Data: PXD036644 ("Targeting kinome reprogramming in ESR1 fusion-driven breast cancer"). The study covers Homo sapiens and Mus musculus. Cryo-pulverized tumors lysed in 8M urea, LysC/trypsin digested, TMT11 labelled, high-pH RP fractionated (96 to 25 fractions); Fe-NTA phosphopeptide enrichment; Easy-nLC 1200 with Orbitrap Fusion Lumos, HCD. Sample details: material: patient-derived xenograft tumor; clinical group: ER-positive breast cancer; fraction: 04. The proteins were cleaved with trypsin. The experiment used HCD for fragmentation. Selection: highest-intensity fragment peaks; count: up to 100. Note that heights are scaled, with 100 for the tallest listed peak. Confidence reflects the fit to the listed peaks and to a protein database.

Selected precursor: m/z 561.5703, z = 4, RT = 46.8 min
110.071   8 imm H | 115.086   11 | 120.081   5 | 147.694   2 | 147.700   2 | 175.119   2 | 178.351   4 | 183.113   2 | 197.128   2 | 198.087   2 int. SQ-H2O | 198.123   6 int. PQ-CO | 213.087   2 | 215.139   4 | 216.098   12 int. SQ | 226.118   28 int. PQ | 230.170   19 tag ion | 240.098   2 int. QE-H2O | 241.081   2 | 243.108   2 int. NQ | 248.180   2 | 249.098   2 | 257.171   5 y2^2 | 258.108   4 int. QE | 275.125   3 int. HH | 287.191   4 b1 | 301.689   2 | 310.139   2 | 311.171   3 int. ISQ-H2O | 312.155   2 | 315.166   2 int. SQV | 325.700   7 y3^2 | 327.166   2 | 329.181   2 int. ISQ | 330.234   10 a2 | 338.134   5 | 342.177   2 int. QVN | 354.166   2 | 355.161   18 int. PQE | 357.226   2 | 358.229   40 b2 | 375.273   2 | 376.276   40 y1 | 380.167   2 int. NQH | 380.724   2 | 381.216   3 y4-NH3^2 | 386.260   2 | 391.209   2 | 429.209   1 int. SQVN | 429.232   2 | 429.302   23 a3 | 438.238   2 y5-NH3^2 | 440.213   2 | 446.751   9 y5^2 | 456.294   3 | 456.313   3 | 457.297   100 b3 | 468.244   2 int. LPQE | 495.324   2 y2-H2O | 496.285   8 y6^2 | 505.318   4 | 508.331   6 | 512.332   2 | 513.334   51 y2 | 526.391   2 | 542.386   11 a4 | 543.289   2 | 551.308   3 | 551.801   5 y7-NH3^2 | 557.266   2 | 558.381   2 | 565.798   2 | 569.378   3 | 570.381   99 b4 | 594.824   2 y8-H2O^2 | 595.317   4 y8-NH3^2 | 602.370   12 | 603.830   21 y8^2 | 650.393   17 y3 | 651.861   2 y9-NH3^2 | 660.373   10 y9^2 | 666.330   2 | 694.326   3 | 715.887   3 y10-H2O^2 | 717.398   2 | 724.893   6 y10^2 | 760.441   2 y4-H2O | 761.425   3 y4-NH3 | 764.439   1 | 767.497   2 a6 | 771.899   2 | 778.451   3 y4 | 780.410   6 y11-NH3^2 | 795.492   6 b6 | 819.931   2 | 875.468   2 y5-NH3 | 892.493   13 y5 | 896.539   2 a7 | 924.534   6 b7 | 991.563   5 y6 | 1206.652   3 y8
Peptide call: [TMT6plex]-GAVLPQEISQVNQHHK[TMT6plex]
Probability: 0.99
Share of listed intensity explained: 84%
Backbone bonds with an ion: 13 of 15
Protein: 5'-3' exoribonuclease 1 (XRN1, Q8IZH2)
Protein positions: 1257-1272
Neutral mass: 2242.252 Da